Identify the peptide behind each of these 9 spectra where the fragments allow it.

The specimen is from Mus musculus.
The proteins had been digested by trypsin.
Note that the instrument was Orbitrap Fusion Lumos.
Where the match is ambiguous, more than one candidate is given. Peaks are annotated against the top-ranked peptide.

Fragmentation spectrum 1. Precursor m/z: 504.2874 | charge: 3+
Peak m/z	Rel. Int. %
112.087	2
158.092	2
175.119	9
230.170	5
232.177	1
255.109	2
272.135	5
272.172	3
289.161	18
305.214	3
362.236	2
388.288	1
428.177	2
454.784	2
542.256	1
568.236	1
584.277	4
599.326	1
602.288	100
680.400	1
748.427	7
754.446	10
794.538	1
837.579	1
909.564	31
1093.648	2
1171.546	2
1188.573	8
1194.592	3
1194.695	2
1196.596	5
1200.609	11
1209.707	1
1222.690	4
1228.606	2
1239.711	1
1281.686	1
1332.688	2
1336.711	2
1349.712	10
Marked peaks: 112.087 -> Imm-R-NH3 | 158.092 -> y1-NH3 | 175.119 -> y1 | 272.135 -> y2-NH3 | 289.161 -> y2 | 305.214 -> cleaved tag | 362.236 -> b1 | 428.177 -> PSEN internal | 584.277 -> y5-H2O | 602.288 -> y5 | 794.538 -> b2 | 909.564 -> b3 | 1093.648 -> b5 | 1194.695 -> a6 | 1222.690 -> b6
Candidates:
1. (+304.21)-GK(+304.21)DPSENR: 99%
Explained intensity: 68% | Observed mass: 1509.840 Da | Order not shown by the fragments: P4-S5

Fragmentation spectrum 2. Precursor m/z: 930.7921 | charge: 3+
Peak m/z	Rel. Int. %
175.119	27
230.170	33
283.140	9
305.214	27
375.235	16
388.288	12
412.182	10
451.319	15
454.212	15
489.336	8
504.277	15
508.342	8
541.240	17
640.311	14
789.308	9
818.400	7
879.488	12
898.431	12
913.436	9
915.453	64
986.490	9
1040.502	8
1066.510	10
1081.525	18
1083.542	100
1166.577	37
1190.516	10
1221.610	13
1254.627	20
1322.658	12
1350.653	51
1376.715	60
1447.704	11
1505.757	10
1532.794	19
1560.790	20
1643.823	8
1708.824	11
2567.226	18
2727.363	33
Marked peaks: 175.119 -> y1 | 283.140 -> PGQ internal | 305.214 -> cleaved tag | 375.235 -> y3 | 412.182 -> PGQE internal | 454.212 -> b1 | 504.277 -> y4 | 541.240 -> b2 | 640.311 -> b3 | 789.308 -> b4 | 818.400 -> y7 | 898.431 -> y8-NH3 | 915.453 -> y8 | 986.490 -> y9 | 1066.510 -> y10-NH3 | 1083.542 -> y10 | 1166.577 -> y11-CH4SO | 1221.610 -> b5 | 1322.658 -> a6 | 1350.653 -> b6 | 1376.715 -> y13-CH4SO | 1447.704 -> b7 | 1505.757 -> y14-CH4SO | 1532.794 -> a8 | 1560.790 -> b8 | 1643.823 -> b9-CH4SO
Candidates:
1. [+304.2071]-C[+45.9877]SVC[+45.9877]K[+304.2071]EPIM[+15.9949]PAPGQEETVR: 90%
Observed mass: 2789.354 Da

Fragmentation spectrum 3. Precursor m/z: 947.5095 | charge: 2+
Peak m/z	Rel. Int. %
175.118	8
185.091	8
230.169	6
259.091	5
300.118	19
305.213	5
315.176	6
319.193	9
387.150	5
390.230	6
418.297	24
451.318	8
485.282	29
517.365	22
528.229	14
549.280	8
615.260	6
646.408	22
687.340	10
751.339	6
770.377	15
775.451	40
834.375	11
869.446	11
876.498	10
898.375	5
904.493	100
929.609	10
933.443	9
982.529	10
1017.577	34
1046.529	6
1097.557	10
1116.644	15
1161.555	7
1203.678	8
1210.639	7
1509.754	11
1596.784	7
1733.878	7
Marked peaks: 175.118 -> y1 | 305.213 -> cleaved tag
Candidates:
1. [+304.2071]-C[+45.9877]SILSPELALPTGSR: 60%
Observed mass: 1893.004 Da

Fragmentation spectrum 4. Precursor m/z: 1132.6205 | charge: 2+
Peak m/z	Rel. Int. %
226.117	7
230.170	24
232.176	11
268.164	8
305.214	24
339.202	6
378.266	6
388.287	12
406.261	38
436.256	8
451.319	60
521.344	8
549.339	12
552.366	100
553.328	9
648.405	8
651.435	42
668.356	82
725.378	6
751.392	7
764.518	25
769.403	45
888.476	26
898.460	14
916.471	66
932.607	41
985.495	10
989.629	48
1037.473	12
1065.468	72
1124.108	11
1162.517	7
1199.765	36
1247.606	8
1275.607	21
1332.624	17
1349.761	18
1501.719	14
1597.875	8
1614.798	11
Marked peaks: 226.117 -> GPA internal | 268.164 -> PLG internal | 305.214 -> cleaved tag | 339.202 -> LGPA internal | 378.266 -> a1 | 406.261 -> b1 | 436.256 -> PLGPA internal | 451.319 -> y1 | 549.339 -> PLGPAL internal | 552.366 -> y2 | 553.328 -> b2 | 651.435 -> y3 | 668.356 -> b3 | 751.392 -> b4-H2O | 764.518 -> y4 | 769.403 -> b4 | 888.476 -> a5 | 898.460 -> b5-H2O | 916.471 -> b5 | 932.607 -> y6 | 989.629 -> y7 | 1037.473 -> a6 | 1065.468 -> b6 | 1124.108 -> precursor-NH3++ | 1162.517 -> b7 | 1199.765 -> y9 | 1247.606 -> a8 | 1275.607 -> b8 | 1332.624 -> b9
Candidates:
1. [+304.2071]-TFDTFC[+45.9877]PLGPALVTK[+304.2071]: 90%
Observed mass: 2263.226 Da

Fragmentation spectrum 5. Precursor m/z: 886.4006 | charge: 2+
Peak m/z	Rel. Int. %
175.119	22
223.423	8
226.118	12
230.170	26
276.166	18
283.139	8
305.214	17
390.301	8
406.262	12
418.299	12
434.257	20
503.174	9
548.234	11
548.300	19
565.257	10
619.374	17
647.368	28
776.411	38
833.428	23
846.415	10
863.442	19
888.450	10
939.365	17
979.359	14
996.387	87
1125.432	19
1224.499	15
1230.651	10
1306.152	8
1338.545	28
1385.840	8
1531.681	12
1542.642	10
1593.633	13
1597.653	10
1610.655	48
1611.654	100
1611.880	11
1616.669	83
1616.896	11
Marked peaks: 175.119 -> y1 | 226.118 -> PQ internal | 283.139 -> GPQ internal | 305.214 -> cleaved tag | 406.262 -> a1 | 434.257 -> b1 | 503.174 -> PQC[+45.9877]Q internal | 548.234 -> y4-NH3 | 548.300 -> b2 | 565.257 -> y4 | 619.374 -> a3 | 647.368 -> b3 | 776.411 -> b4 | 833.428 -> b5 | 939.365 -> y7 | 979.359 -> y8-NH3 | 996.387 -> y8 | 1125.432 -> y9 | 1224.499 -> y10 | 1338.545 -> y11
Candidates:
1. [+304.2071]-ENVEGPQC[+45.9877]QLC[+45.9877]R: 90%
Observed mass: 1770.787 Da

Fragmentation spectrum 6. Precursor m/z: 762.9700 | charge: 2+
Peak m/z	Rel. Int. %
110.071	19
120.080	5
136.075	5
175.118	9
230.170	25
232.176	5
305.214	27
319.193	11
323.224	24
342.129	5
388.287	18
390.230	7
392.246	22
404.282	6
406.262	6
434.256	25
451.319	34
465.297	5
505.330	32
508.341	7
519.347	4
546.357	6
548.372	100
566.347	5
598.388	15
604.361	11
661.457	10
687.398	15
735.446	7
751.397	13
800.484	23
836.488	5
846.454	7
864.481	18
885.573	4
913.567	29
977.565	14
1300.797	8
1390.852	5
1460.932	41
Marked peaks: 305.214 -> cleaved tag | 406.262 -> a1 | 434.256 -> b1 | 451.319 -> y1 | 519.347 -> a2 | 548.372 -> y2 | 604.361 -> b3 | 661.457 -> y3 | 687.398 -> b4-CH4SO | 751.397 -> b4 | 800.484 -> b5-CH4SO | 836.488 -> a5 | 864.481 -> b5 | 913.567 -> b6-CH4SO | 977.565 -> b6
Candidates:
1. (+304.21)-ELGM(+15.99)LIPK(+304.21): 99%
Explained intensity: 53% | Observed mass: 1523.925 Da | Order not shown by the fragments: L2-G3

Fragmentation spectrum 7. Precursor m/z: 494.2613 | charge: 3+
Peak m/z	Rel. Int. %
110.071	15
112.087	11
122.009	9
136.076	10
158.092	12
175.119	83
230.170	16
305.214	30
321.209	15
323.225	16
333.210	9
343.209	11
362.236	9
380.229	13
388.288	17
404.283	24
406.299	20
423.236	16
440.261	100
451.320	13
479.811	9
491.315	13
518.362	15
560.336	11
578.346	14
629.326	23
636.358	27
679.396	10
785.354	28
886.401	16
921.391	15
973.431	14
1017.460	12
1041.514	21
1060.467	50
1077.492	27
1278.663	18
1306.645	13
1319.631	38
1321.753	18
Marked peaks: 112.087 -> Imm-R-NH3 | 158.092 -> y1-NH3 | 175.119 -> y1 | 305.214 -> cleaved tag | 343.209 -> y3 | 404.283 -> b1 | 423.236 -> y4-NH3 | 440.261 -> y4 | 491.315 -> b2 | 560.336 -> b3-H2O | 578.346 -> b3 | 636.358 -> y6-NH3 | 679.396 -> b4 | 785.354 -> y7-NH3 | 886.401 -> y8-NH3 | 973.431 -> y9-NH3 | 1041.514 -> b7 | 1060.467 -> y10-NH3 | 1077.492 -> y10 | 1278.663 -> a10 | 1306.645 -> b10
Candidates:
1. [+304.2071]-VSSTC[+45.9877]GRPPAR: 90%
Observed mass: 1479.762 Da

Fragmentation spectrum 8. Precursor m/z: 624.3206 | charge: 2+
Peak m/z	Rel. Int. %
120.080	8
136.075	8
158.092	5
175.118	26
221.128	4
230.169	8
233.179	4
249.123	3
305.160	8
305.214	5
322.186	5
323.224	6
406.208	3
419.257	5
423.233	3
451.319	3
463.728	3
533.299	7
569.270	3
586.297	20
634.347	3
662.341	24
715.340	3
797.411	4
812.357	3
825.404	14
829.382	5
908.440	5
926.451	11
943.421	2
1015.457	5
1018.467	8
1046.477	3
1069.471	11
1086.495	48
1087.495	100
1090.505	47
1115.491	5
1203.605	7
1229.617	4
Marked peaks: 120.080 -> Imm-F | 136.075 -> Imm-Y | 158.092 -> y1-NH3 | 175.118 -> y1 | 305.160 -> y2-NH3 | 305.214 -> cleaved tag | 322.186 -> y2 | 406.208 -> y3-NH3 | 419.257 -> b1 | 423.233 -> y3 | 533.299 -> b2 | 569.270 -> y4-NH3 | 586.297 -> y4 | 634.347 -> a3 | 662.341 -> b3 | 715.340 -> y5 | 797.411 -> a4 | 812.357 -> y6-NH3 | 825.404 -> b4 | 829.382 -> y6 | 908.440 -> b5-H2O | 926.451 -> b5
Candidates:
1. (+304.21)-NNEYTFR: 99%
Explained intensity: 40% | Observed mass: 1246.627 Da | Order not shown by the fragments: none

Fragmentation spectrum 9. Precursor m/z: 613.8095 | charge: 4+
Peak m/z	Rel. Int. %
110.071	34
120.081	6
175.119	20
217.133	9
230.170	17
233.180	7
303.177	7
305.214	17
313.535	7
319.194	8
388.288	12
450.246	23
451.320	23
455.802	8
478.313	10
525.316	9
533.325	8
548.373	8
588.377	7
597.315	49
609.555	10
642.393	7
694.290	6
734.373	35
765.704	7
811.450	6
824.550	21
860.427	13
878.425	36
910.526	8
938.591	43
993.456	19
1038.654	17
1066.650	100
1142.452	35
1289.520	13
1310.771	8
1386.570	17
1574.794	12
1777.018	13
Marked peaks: 110.071 -> Imm-H | 120.081 -> Imm-F | 175.119 -> y1 | 303.177 -> y2 | 305.214 -> cleaved tag | 450.246 -> y3 | 525.316 -> b4-NH3++ | 597.315 -> y4 | 609.555 -> precursor-NH3++++ | 734.373 -> y5 | 824.550 -> b2 | 878.425 -> y7 | 938.591 -> b3 | 993.456 -> y8 | 1038.654 -> a4 | 1066.650 -> b4 | 1142.452 -> y9 | 1289.520 -> y10 | 1310.771 -> b6 | 1386.570 -> y11 | 1574.794 -> b8
Candidates:
1. [+304.2071]-SK[+304.2071]NQPFC[+45.9877]DGSHFFQR: 90%
Observed mass: 2451.209 Da